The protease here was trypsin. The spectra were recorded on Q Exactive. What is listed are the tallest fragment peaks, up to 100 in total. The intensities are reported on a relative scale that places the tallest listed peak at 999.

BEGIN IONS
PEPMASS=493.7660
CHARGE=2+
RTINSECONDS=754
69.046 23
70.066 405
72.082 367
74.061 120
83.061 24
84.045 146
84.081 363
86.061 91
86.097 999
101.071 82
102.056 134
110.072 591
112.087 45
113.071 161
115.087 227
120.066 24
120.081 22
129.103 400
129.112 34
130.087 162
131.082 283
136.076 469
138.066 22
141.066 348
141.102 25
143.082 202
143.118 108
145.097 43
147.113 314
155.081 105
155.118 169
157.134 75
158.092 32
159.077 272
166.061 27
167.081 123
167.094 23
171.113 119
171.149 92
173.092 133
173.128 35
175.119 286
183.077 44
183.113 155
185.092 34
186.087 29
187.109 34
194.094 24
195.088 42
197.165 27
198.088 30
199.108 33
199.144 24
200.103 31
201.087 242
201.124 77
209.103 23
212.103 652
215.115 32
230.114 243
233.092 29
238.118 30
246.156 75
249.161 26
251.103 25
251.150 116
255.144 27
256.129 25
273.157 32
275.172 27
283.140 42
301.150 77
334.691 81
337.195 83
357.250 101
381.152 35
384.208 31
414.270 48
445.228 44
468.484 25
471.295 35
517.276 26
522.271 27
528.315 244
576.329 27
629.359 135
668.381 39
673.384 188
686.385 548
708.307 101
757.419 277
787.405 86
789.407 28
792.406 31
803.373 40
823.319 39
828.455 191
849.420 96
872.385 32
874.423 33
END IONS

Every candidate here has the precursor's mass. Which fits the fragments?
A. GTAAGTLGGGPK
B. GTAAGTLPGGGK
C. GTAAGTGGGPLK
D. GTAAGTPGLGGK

C
Matched b and y ions: 9 for A, 9 for B, 12 for C and 9 for D.

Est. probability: 0.99
Annotated peaks:
70.066,P immonium
74.061,T immonium
84.081,K-17 immonium
86.097,L/I immonium
115.087,internal AA-28
129.103,y1-18
130.087,y1-17
131.082,a2
141.066,b2-18
143.082,internal AA
145.097,internal TA-28
147.113,y1
155.081,internal GP
159.077,b2
173.092,internal TA
200.103,internal AAG
212.103,b3-18
230.114,b3
273.157,a4
283.140,b4-18
301.150,b4
334.691,y8-18^2+
357.250,y3
414.270,y4
471.295,y5
528.315,y6
629.359,y7
668.381,y8-18
686.385,y8
757.419,y9
828.455,y10